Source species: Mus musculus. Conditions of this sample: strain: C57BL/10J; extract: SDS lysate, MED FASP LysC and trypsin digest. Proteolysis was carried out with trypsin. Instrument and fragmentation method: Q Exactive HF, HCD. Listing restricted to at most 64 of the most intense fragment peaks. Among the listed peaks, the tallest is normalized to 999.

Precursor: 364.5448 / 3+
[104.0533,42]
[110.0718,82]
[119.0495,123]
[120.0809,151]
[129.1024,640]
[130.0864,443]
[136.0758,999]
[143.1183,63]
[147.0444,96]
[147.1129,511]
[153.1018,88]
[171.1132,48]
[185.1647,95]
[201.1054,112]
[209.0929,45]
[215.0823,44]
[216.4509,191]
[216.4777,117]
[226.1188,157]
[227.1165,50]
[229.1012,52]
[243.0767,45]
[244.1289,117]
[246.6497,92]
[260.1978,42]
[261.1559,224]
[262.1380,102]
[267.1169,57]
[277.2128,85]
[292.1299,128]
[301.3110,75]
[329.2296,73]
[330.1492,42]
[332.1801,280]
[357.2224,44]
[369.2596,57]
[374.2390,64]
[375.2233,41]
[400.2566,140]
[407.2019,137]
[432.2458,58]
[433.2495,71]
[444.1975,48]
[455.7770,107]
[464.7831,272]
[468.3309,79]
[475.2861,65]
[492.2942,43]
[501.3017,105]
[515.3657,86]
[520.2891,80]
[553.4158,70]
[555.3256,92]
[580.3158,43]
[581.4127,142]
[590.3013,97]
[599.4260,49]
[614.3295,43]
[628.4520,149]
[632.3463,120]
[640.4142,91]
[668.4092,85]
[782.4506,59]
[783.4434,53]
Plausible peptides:
#1 YSRLPTINK - 99%
Mods: none | Organism: Mus musculus | Precursor neutral mass: 1090.613 Da
Labelled peaks: 129.1024 -> y1-H2O, 130.0864 -> y1-NH3, 136.0758 -> Y immonium, 147.1129 -> y1, 244.1289 -> y2-NH3, 261.1559 -> y2, 357.2224 -> int. SRL, 374.2390 -> y3, 407.2019 -> b3, 455.7770 -> y8-H2O^2+, 464.7831 -> y8^2+, 475.2861 -> y4, 492.2942 -> a4, 520.2891 -> b4